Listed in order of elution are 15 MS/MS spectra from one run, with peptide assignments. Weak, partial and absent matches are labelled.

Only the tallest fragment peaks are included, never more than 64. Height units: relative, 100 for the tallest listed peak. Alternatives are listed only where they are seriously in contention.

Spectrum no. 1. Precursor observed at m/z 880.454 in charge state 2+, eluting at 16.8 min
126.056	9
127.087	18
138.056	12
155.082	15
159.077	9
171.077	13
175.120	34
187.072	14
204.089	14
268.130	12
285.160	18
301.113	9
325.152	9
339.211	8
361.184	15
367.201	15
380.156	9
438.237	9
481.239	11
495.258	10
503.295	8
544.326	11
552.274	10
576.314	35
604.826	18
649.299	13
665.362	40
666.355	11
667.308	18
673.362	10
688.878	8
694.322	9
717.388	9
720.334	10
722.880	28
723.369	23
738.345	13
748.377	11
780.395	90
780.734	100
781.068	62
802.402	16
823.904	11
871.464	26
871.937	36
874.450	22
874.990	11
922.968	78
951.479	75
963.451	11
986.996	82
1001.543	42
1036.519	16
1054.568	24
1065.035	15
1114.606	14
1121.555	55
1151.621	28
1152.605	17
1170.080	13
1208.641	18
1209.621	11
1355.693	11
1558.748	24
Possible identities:
#1 LSDDNTIGK[+14.0157]EEIQQR: very likely, 85%
#2 something unlisted: long shot, 15%
Bonds covered: 10 of 14
Protein match: Spectrin alpha chain, non-erythrocytic 1 (SPTAN1, Q13813)
Peak assignments:
- 175.120: y1
- 544.326: y4
- 665.362: y11++
- 673.362: y5
- 722.880: y12++
- 780.395: y13++
- 802.402: y6
- 823.904: y14++
- 871.937: precursor-NH3++
- 1001.543: y8
- 1114.606: y9

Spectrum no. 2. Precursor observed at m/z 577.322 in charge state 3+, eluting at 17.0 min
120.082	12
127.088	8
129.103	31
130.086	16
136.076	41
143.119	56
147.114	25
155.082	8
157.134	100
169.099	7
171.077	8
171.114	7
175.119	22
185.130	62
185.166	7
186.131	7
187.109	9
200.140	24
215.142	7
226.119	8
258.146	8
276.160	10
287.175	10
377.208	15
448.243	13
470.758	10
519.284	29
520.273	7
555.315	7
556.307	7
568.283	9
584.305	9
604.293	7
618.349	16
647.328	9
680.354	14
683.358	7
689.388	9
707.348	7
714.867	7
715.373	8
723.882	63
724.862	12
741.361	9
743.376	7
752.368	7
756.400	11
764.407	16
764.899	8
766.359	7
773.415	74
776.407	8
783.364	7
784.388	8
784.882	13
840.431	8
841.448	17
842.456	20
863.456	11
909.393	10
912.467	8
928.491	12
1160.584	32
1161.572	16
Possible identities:
#1 ALVSGK[+14.0157]PAESSAVAATEK: very likely, 85%
#2 something unlisted: long shot, 15%
Bonds covered: 13 of 17
Protein match: NADH dehydrogenase [ubiquinone] 1 alpha subcomplex subunit 7 (NDUFA7, O95182)
Peak assignments:
- 129.103: y1-H2O
- 130.086: y1-NH3
- 143.119: int(AV-CO)
- 147.114: y1
- 157.134: a2
- 169.099: int(PA)
- 171.114: int(AV)
- 185.130: b2
- 186.131: b2 M+1
- 187.109: int(VS)
- 200.140: int(GK[+14.0157])
- 258.146: y2-H2O
- 276.160: y2
- 287.175: int(SGK[+14.0157])
- 377.208: y3
- 448.243: y4
- 519.284: y5
- 618.349: y6
- 680.354: y14++
- 689.388: y7
- 714.867: y15-H2O++
- 715.373: y15-NH3++
- 723.882: y15++
- 764.407: y16-H2O++
- 764.899: y16-NH3++
- 773.415: y16++
- 776.407: y8
- 863.456: y9
- 1160.584: y12

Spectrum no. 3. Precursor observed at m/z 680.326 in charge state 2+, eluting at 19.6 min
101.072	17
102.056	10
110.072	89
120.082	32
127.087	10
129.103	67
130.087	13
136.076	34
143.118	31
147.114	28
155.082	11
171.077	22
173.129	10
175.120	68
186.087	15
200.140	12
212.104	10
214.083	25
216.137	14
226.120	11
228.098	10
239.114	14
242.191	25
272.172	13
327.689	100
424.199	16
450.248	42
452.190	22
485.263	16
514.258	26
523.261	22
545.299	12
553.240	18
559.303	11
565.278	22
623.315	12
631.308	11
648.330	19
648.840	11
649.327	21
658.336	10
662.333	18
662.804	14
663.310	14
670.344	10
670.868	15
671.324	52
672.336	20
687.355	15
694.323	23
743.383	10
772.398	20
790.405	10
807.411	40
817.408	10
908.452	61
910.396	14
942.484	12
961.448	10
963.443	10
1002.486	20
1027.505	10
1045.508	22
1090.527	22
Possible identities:
#1 [+27.9949]-GQTHTLEDFQR: likely, 80%
#2 something unlisted: long shot, 20%
Peak assignments:
- 101.072: Q immonium
- 102.056: E immonium
- 110.072: H immonium
- 120.082: F immonium
- 175.120: y1
- 186.087: a2
- 214.083: b2
- 239.114: int(TH)
- 424.199: a4
- 450.248: y3
- 452.190: b4
- 514.258: y8-H2O++
- 523.261: y8++
- 553.240: b5
- 565.278: y4
- 671.324: precursor-H2O++
- 694.323: y5
- 807.411: y6
- 908.452: y7
- 910.396: b8
- 1027.505: y8-H2O
- 1045.508: y8

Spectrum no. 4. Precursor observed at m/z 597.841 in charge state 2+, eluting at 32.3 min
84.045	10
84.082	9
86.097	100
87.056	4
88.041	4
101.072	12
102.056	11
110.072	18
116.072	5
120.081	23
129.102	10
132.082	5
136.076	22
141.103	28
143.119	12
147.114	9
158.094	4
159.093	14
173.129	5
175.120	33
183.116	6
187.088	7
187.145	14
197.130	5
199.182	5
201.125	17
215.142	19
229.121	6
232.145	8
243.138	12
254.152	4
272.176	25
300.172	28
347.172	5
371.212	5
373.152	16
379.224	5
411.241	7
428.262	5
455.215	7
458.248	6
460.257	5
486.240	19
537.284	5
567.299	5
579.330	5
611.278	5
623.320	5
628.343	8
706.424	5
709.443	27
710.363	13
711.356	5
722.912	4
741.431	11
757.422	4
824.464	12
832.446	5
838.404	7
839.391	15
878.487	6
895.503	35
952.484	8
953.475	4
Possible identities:
#1 IWADIPAPK[+27.9949]R: very likely, 90%
Bonds covered: 5 of 9
Protein match: Alpha-aminoadipic semialdehyde dehydrogenase (ALDH7A1, P49419)
Peak assignments:
- 86.097: L/I immonium
- 88.041: D immonium
- 158.094: y1-NH3
- 159.093: W immonium
- 175.120: y1
- 201.125: int(DI-CO)
- 229.121: int(DI)
- 254.152: int(PK[+27.9949])
- 272.176: a2
- 300.172: b2
- 371.212: b3
- 373.152: int(WAD)
- 411.241: y3-NH3
- 428.262: y3
- 486.240: b4
- 579.330: y5-NH3
- 709.443: y6
- 824.464: y7
- 878.487: y8-NH3
- 895.503: y8

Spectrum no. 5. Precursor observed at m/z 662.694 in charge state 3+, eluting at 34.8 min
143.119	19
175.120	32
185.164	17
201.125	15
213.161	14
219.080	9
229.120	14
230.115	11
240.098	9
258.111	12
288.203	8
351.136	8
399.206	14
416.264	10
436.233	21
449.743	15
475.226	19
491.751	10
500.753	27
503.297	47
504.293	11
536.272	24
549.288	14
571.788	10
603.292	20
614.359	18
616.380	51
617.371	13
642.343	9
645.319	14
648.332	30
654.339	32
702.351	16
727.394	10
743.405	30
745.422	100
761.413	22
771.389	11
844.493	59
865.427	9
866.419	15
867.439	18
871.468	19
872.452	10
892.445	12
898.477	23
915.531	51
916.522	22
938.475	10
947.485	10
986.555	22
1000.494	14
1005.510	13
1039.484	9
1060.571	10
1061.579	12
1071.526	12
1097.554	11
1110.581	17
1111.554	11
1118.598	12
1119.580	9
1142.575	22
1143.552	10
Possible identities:
#1 TQK[+14.0157]EIEQEAAVELSQLR: likely, 65%
#2 TQKE[+14.0157]IEQEAAVELSQLR: long shot, 20%
#3 something unlisted: long shot, 15%
Protein match: Cytochrome b-c1 complex subunit Rieske, mitochondrial (UQCRFS1, P47985)
Peak assignments for the first candidate:
- 175.120: y1
- 201.125: int(LS)
- 229.120: int(VE)
- 230.115: b2
- 240.098: int(EQ-H2O)
- 258.111: int(EQ)
- 288.203: y2
- 416.264: y3
- 436.233: b7++
- 491.751: b8-H2O++
- 500.753: b8++
- 503.297: y4
- 536.272: b9++
- 571.788: b10++
- 614.359: b5
- 616.380: y5
- 743.405: b6
- 745.422: y6
- 844.493: y7
- 871.468: b7
- 915.531: y8
- 986.555: y9
- 1000.494: b8
- 1071.526: b9
- 1142.575: b10

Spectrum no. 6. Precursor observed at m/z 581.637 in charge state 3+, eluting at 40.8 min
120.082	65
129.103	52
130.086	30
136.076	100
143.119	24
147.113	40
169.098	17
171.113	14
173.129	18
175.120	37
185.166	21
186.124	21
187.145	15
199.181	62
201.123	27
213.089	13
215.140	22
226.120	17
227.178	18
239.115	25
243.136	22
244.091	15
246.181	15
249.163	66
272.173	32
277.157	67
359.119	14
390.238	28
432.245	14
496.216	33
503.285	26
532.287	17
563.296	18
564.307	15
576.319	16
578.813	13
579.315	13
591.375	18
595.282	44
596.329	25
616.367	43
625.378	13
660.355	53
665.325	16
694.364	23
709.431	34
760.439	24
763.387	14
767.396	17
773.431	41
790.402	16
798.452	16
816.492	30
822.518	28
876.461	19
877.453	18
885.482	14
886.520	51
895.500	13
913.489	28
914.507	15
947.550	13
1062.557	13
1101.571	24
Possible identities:
#1 NEDITEPQSILAAAE[+14.0157]K: toss-up, 40%
#2 something unlisted: toss-up, 60%
Peak assignments:
- 129.103: y1-H2O
- 130.086: y1-NH3
- 147.113: y1
- 243.136: y5-H2O++
- 244.091: b2
- 359.119: b3
- 432.245: y4
- 503.285: y5
- 616.367: y6
- 816.492: y8

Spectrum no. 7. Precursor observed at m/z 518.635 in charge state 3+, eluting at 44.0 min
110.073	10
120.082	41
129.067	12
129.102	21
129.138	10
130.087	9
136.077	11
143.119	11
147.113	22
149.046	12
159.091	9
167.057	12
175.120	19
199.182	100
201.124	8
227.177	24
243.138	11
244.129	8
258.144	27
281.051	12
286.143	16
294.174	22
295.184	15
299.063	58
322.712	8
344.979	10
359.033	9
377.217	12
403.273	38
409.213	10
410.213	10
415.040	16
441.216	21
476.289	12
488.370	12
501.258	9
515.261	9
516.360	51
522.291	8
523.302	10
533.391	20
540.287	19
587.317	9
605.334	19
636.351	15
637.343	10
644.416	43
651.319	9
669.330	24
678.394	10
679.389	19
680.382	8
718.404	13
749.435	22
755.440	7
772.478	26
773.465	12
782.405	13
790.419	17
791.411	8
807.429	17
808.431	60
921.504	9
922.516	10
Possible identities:
#1 K[+28.0313]VFLQQLEVFM[+15.9949]K: likely, 80%
#2 something unlisted: long shot, 20%
Peak assignments:
- 120.082: F immonium
- 129.102: y1-H2O
- 129.138: a1
- 130.087: y1-NH3
- 147.113: y1
- 322.712: b5++
- 377.217: y3-CH4SO
- 403.273: b3
- 441.216: y3
- 476.289: y4-CH4SO
- 516.360: b4
- 540.287: y4
- 605.334: y5-CH4SO
- 644.416: b5
- 651.319: y5-H2O
- 669.330: y5
- 755.440: b6-NH3
- 772.478: b6
- 782.405: y6

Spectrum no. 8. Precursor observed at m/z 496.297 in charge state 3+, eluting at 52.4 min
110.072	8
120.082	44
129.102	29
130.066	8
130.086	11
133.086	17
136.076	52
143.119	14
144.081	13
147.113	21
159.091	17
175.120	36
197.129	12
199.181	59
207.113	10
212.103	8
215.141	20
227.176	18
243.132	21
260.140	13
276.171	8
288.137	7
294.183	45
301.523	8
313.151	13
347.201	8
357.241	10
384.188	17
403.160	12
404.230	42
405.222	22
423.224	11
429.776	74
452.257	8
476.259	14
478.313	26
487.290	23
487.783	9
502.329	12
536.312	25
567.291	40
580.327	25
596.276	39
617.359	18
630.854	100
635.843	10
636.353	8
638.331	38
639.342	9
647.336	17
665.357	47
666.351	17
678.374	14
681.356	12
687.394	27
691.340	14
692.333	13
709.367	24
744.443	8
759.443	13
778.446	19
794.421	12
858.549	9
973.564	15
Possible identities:
#1 LLTWDVK[+14.0157]DTLLR: very likely, 85%
#2 something unlisted: long shot, 15%
Bonds covered: 8 of 11
Protein match: Haloacid dehalogenase-like hydrolase domain-containing protein 3 (HDHD3, Q9BSH5)
Peak assignments:
- 159.091: W immonium
- 175.120: y1
- 199.181: a2
- 227.176: b2
- 403.160: int(TWD)
- 429.776: y7++
- 487.290: y8++
- 502.329: y4
- 580.327: y9++
- 617.359: y5
- 630.854: y10++
- 687.394: y11++
- 858.549: y7
- 973.564: y8

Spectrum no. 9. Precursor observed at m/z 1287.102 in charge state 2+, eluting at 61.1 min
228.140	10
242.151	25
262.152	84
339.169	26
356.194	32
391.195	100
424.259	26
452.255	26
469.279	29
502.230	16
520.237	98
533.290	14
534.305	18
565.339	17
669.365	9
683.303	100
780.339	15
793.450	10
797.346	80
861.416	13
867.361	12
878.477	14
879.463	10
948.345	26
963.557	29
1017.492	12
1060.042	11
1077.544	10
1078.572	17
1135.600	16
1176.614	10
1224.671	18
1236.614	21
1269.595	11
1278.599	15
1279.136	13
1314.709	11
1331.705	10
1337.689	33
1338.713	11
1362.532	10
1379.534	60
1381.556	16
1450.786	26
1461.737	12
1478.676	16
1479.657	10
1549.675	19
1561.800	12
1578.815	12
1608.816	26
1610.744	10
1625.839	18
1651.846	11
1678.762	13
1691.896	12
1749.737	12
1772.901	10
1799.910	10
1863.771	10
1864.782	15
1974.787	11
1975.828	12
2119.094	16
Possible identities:
#1 QLNIIQNAEAVHFFC[+47.9847]NYEESR: very likely, 90%
Bonds covered: 13 of 20
Protein match: 4-aminobutyrate aminotransferase, mitochondrial (ABAT, P80404)
Peak assignments:
- 242.151: b2
- 262.152: y2
- 339.169: b3-NH3
- 356.194: b3
- 391.195: y3
- 452.255: b4-NH3
- 469.279: b4
- 502.230: y4-H2O
- 520.237: y4
- 565.339: b5-NH3
- 683.303: y5
- 797.346: y6
- 878.477: b8-NH3
- 948.345: y7
- 1331.705: b12
- 1379.534: y10
- 1608.816: b14-NH3
- 1625.839: b14
- 1749.737: y14
- 1863.771: y15
- 1864.782: y15 M+1
- 1974.787: y16-NH3

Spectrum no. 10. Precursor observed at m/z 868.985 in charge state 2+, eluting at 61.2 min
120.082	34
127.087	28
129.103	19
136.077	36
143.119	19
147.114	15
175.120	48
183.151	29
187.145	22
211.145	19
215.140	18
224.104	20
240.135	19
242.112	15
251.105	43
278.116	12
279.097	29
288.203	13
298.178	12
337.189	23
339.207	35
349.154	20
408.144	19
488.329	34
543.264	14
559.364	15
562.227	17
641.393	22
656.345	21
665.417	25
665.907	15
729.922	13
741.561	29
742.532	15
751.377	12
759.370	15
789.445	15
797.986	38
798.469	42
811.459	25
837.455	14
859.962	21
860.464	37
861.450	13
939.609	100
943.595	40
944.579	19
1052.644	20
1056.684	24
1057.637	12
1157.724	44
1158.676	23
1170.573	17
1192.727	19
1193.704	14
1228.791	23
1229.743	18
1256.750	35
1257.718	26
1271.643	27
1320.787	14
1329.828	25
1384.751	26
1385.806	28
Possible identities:
#1 DYETATLSDIK[+28.0313]ALIR: likely, 80%
#2 something unlisted: long shot, 20%
Peak assignments:
- 136.077: Y immonium
- 175.120: y1
- 251.105: a2
- 279.097: b2
- 288.203: y2
- 408.144: b3
- 665.417: y12++
- 729.922: y13++
- 811.459: y14++
- 859.962: precursor-H2O++
- 860.464: precursor-NH3++
- 943.595: y8
- 1056.684: y9
- 1157.724: y10
- 1329.828: y12

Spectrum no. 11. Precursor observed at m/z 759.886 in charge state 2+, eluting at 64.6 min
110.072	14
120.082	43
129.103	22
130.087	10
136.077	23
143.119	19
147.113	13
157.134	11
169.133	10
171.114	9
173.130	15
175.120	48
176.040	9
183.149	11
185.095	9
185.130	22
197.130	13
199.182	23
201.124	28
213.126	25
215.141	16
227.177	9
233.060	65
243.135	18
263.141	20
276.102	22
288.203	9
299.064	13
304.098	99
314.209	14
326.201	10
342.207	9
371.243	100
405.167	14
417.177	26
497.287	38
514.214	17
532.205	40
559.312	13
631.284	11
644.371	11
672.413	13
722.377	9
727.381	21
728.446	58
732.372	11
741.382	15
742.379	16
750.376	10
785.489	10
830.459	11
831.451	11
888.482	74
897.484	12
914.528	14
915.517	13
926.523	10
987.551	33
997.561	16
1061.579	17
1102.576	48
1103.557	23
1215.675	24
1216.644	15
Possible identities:
#1 [+27.9949]-M[+15.9949]GALDVC[+57.0215]PFIPVR: very likely, 90%
Bonds covered: 9 of 12
Protein match: Formimidoyltransferase-cyclodeaminase (FTCD, O95954)
Peak assignments:
- 120.082: F immonium
- 157.134: int(AL-CO)
- 169.133: int(PV-CO)
- 175.120: y1
- 176.040: b1
- 185.130: int(AL)
- 197.130: int(PV)
- 233.060: b2
- 276.102: a3
- 304.098: b3
- 371.243: y3
- 417.177: b4
- 532.205: b5
- 631.284: b6
- 728.446: y6
- 888.482: y7
- 987.551: y8
- 1102.576: y9
- 1215.675: y10

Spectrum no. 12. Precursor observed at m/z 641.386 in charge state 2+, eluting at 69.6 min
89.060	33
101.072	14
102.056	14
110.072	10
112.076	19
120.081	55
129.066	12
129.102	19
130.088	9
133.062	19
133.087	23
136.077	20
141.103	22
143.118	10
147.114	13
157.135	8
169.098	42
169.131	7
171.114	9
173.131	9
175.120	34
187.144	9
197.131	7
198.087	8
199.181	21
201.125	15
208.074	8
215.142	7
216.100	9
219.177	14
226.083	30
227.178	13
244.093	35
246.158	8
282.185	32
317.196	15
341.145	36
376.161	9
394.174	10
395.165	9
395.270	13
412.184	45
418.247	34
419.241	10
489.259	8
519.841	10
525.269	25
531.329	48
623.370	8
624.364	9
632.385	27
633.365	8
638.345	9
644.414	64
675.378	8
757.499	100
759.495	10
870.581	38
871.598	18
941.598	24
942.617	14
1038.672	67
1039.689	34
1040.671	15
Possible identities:
#1 [+27.9949]-SQPAILLLTAAR: very likely, 90%
Bonds covered: 10 of 11
Protein match: Torsin-1A-interacting protein 1 (TOR1AIP1, Q5JTV8)
Peak assignments:
- 101.072: Q immonium
- 141.103: int(PA-CO)
- 169.098: int(PA)
- 175.120: y1
- 187.144: int(LT-CO)
- 197.131: int(LT-H2O)
- 199.181: int(IL-CO)
- 215.142: int(LT)
- 216.100: a2
- 226.083: b2-H2O
- 227.178: int(IL)
- 244.093: b2
- 246.158: y2
- 282.185: int(PAI)
- 317.196: y3
- 341.145: b3
- 394.174: b4-H2O
- 395.165: b4-NH3
- 395.270: int(PAIL)
- 412.184: b4
- 418.247: y4
- 519.841: y10++
- 525.269: b5
- 531.329: y5
- 632.385: precursor-H2O++
- 638.345: b6
- 644.414: y6
- 757.499: y7
- 870.581: y8
- 1038.672: y10

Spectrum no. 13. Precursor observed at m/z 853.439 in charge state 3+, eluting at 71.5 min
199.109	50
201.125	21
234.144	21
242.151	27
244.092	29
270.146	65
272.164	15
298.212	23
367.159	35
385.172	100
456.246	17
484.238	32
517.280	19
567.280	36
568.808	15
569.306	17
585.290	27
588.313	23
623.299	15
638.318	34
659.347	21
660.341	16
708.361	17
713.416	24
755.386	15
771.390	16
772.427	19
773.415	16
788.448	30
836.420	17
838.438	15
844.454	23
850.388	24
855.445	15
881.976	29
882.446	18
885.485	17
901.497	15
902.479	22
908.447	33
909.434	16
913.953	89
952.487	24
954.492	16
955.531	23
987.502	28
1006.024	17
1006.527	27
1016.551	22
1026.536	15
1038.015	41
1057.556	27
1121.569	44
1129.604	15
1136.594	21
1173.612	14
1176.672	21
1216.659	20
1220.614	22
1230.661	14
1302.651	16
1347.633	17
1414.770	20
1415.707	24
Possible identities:
#1 [+27.9949]-LGADVTAVEFLGHVGGVGIDM[+15.9949]EISK: toss-up, 40%
#2 something unlisted: toss-up, 60%
Peak assignments:
- 199.109: b2
- 234.144: y2
- 242.151: a3
- 244.092: int(GAD)
- 270.146: b3
- 367.159: b4-H2O
- 385.172: b4
- 456.246: a5
- 484.238: b5
- 567.280: b6-H2O
- 585.290: b6
- 623.299: y5
- 638.318: b7-H2O
- 755.386: b8
- 908.447: y8
- 987.502: y19++
- 1006.024: y20-CH4SO++
- 1006.527: y20-CH4SO++ M+1
- 1038.015: y20++
- 1057.556: y11-CH4SO
- 1121.569: y11
- 1220.614: y12

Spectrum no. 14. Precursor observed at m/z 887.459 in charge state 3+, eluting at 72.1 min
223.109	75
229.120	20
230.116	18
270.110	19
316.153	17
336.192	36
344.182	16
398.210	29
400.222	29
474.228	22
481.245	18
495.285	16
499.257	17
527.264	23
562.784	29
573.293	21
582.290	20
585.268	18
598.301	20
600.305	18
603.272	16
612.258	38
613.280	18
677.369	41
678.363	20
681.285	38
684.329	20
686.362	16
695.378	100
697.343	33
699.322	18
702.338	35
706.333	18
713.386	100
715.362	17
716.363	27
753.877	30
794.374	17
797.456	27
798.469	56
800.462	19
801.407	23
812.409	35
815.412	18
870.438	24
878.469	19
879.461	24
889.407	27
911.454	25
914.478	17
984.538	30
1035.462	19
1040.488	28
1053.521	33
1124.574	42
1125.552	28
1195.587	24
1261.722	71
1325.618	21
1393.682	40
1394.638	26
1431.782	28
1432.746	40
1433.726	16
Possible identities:
#1 TGPAATTLPDGAAAESLVESSEVAVIGF: very likely, 90%
Bonds covered: 9 of 27
Protein match: Protein disulfide-isomerase (P4HB, P07237)
Peak assignments:
- 223.109: y2
- 270.110: int(PDG)
- 316.153: int(VES)
- 336.192: y3
- 398.210: b5
- 481.245: b6-H2O
- 499.257: b6
- 582.290: b7-H2O
- 600.305: b7
- 695.378: b8-H2O
- 713.386: b8
- 1053.521: b12
- 1124.574: b13
- 1195.587: b14
- 1393.682: b16-H2O

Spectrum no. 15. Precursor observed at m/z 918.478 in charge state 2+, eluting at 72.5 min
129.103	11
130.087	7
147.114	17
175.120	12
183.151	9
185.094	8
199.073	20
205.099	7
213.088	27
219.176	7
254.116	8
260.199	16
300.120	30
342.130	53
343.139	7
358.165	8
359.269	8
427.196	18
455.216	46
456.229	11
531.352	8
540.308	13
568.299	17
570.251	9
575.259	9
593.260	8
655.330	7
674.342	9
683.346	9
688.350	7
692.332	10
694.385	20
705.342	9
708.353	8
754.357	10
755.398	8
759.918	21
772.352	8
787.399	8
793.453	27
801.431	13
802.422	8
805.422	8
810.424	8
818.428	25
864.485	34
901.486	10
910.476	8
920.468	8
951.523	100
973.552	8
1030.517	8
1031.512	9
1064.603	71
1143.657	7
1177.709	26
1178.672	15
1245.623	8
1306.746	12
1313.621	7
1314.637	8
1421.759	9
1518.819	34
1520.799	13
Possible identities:
#1 DTTPDELLSAVM[+31.9898]TAVLK: very likely, 90%
Bonds covered: 14 of 16
Protein match: 3-ketoacyl-CoA thiolase, peroxisomal (ACAA1, P09110)
Peak assignments:
- 129.103: y1-H2O
- 130.087: y1-NH3
- 147.114: y1
- 185.094: int(PD-CO)
- 199.073: b2-H2O
- 213.088: int(PD)
- 260.199: y2
- 300.120: b3-H2O
- 342.130: int(PDE)
- 358.165: int(DEL)
- 359.269: y3
- 455.216: int(PDEL)
- 531.352: y5
- 568.299: int(PDELL)
- 655.330: int(PDELLS)
- 694.385: y6
- 759.918: y14++
- 772.352: b7
- 793.453: y7
- 801.431: y15-H2O++
- 810.424: y15++
- 864.485: y8
- 951.523: y9
- 1064.603: y10
- 1177.709: y11
- 1306.746: y12
- 1421.759: y13
- 1518.819: y14

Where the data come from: The biological source of the sample is Homo sapiens. Experimental condition: material: kidney biopsy, formalin-fixed paraffin-embedded; clinical group: focal segmental glomerulosclerosis (children). Proteins were cut into peptides with trypsin. MS instrument: Q Exactive HF | fragmentation: HCD.